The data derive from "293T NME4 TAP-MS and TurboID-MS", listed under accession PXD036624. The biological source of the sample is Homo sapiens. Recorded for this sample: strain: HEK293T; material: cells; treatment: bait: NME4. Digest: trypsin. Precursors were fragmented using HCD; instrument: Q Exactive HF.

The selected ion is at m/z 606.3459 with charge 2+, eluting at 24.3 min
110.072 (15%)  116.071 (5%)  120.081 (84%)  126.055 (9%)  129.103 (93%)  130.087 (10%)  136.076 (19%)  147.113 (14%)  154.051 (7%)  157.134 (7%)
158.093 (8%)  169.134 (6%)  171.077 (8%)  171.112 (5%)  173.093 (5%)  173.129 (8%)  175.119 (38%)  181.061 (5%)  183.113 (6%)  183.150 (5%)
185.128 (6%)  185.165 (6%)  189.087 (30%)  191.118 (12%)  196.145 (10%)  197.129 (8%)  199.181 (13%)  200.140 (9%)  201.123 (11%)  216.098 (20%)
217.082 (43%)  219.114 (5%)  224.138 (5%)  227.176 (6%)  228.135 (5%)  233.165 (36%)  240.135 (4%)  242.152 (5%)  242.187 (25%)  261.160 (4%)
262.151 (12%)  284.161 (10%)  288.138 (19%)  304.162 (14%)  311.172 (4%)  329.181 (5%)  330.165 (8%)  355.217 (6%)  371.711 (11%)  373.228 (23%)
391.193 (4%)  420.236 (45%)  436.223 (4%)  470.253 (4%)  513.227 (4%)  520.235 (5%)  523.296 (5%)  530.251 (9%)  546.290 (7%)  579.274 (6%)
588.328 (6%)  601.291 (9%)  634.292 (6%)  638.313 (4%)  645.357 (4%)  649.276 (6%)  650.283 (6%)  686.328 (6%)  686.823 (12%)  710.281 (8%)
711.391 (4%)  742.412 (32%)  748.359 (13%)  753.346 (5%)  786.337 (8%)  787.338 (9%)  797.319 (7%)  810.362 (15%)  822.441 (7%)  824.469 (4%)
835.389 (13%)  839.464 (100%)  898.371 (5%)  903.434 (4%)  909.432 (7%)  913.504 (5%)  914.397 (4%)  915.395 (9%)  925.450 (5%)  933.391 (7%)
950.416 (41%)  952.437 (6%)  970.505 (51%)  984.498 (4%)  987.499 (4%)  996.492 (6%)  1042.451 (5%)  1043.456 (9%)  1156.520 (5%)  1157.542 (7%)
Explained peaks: y1 175.119 | y2 304.162 | y4 546.290 | y5 645.357 | y6 742.412 | y6++ 371.711 | y7 839.464 | y7++ 420.236 | y8 970.505 | b2 242.187 | b3 373.228 | y1-NH3 158.093 | y7-NH3 822.441 | b3-H2O 355.217
Interpretation: LKMPPVLEER - 0.99
PTMs: none
Chemical formula: C54H94N14O15S
Share of listed intensity explained: 29%
Cleavages seen: 7 of 9
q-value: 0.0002
Source protein: Small ribosomal subunit protein mS22 (MRPS22, P82650)
Order taken from the database: L1-K2, L7-E8
Likely interfering peptide: SELLSQLQQHEEESR/3 at m/z 604.96, with b2 217.082 | y2 262.151 | b3 330.165 | y3 391.193 | y4 520.235 | y5 649.276 | y6 786.337 | y7 914.397 | y8 1042.451